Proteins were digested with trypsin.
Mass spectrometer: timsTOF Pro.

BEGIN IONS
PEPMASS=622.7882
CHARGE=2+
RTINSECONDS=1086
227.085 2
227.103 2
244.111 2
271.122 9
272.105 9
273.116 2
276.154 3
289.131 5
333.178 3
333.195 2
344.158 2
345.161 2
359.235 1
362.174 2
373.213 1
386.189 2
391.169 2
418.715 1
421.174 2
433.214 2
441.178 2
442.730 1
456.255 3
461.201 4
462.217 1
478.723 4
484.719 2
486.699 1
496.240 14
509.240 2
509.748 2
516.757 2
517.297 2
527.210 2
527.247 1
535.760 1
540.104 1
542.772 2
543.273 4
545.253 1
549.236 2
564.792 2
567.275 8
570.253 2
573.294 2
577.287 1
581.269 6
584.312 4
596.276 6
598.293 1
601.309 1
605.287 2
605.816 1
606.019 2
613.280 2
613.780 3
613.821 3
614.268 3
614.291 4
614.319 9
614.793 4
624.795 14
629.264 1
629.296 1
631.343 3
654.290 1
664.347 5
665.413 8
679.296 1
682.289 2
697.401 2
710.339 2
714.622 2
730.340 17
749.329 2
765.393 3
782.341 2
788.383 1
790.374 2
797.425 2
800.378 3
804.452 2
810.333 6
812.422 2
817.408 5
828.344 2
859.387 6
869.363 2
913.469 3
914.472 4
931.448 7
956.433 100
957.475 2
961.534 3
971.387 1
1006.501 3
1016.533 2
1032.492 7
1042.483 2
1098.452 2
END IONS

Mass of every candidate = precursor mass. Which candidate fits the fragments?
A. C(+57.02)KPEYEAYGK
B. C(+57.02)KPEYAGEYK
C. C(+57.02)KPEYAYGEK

Option C: C(+57.02)KPEYAYGEK.

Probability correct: 0.99
Annotation: 276.154 is y2; 333.178 is y3; 496.240 is y4; 567.275 is y5; 730.340 is y6; 859.387 is y7; 956.433 is y8; 478.723 is y8^2; 542.772 is y9^2; 289.131 is b2; 386.189 is b3; 749.329 is b6; 1098.452 is b9; 271.122 is b2-H2O; 272.105 is b2-NH3; 613.780 is precursor-H2O^2; 614.268 is precursor-NH3^2; 227.103 is int PE; 421.174 is int AYGE; 461.201 is int PEYA; 527.210 is int EYAY